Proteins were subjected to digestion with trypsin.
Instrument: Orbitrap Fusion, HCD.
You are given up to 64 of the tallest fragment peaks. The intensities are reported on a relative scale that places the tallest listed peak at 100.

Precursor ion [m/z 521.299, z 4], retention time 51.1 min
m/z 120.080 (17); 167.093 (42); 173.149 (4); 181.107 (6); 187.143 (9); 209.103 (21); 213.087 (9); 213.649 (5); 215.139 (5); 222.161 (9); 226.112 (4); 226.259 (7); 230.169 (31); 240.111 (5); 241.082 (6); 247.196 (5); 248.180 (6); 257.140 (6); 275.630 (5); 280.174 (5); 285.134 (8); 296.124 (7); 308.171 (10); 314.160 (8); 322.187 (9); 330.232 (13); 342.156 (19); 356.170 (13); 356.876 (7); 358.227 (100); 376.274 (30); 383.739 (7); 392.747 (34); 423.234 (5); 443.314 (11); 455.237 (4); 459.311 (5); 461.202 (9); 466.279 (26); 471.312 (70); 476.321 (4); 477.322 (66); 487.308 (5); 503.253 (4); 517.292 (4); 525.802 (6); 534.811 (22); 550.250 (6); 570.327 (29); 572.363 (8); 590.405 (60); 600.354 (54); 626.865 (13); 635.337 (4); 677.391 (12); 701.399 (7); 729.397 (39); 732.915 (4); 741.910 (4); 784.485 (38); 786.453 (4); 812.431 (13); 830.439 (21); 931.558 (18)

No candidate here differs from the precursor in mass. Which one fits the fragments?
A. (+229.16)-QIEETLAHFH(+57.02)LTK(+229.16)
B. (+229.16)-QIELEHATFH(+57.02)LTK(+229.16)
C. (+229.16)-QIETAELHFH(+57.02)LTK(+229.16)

(A)

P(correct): 0.90
Matched peaks:
Imm-F	120.08
internal AH-CO	181.11
internal TL-CO	187.14
internal AH	209.10
internal TL	215.14
tag ion	230.17
internal HF-CO	257.14
internal H(+57.02)L-CO	280.17
internal HF	285.13
internal H(+57.02)L	308.17
internal FH(+57.02)-CO	314.16
internal LAH	322.19
a(1)+	330.23
internal FH(+57.02)	342.16
internal AHF	356.17
y(6)+++	356.88
b(1)+	358.23
y(1)+	376.27
y(4)-H2O++	383.74
y(4)++	392.75
internal TLAH	423.23
a(2)+	443.31
internal FH(+57.02)L	455.24
y(2)-H2O+	459.31
y(5)++	466.28
b(2)+	471.31
y(2)+	477.32
y(6)-H2O++	525.80
y(6)++	534.81
internal AHFH(+57.02)	550.25
y(7)++	570.33
a(3)+	572.36
y(3)+	590.41
b(3)+	600.35
y(8)++	626.87
y(9)++	677.39
a(4)+	701.40
b(4)+	729.40
y(10)-H2O++	732.92
y(10)++	741.91
y(4)+	784.49
b(5)-H2O+	812.43
b(5)+	830.44
y(5)+	931.56